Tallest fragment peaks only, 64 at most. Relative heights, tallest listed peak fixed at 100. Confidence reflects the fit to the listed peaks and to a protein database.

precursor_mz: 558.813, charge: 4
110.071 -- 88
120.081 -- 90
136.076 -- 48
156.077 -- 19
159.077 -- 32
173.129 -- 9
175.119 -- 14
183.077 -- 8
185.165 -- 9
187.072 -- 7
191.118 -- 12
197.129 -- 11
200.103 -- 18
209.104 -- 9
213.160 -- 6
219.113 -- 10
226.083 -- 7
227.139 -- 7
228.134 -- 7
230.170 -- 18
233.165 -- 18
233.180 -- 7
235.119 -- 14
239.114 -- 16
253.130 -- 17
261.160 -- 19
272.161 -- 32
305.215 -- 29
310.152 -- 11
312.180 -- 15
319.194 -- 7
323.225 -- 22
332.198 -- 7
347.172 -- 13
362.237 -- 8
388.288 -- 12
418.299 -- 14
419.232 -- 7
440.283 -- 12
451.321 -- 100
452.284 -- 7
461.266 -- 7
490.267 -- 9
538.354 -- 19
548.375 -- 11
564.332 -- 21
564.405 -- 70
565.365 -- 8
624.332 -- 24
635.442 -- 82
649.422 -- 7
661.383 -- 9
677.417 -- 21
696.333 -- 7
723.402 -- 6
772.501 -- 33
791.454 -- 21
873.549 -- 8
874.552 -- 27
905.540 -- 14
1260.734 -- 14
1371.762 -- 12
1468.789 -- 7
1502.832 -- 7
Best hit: SALFAQINQGESITHALK(tmtpro) [secure]
Molecular formula: C93[13C]7H163N25[15N]2O30; Matched intensity: 58%; Bond coverage: 9 of 17; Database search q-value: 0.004; Protein match: Adenylyl cyclase-associated protein 1 (Cap1, Q08163); Residues: 254-271; Protein's organism: Rattus norvegicus; Stretches of unproven order: S1-A2, Q6-I13
Assigned peaks: 110.071 -> immonium H; 120.081 -> immonium F; 159.077 -> b2; 187.072 -> internal GE; 191.118 -> internal FA-CO; 200.103 -> internal AQ; 209.104 -> internal HA; 219.113 -> internal FA; 228.134 -> internal IN; 233.165 -> internal LF-CO; 239.114 -> internal TH; 261.160 -> internal LF; 272.161 -> b3; 305.215 -> tag ion; 310.152 -> internal THA; 332.198 -> internal ALF; 347.172 -> internal FAQ; 419.232 -> b4; 451.321 -> y1; 490.267 -> b5; 564.405 -> y2; 635.442 -> y3; 772.501 -> y4; 873.549 -> y5

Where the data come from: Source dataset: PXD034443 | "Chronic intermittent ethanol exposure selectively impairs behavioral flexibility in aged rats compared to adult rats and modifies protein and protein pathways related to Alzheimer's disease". The sample is from Rattus norvegicus. Proteolysis was carried out with trypsin. Data were collected on Q Exactive HF.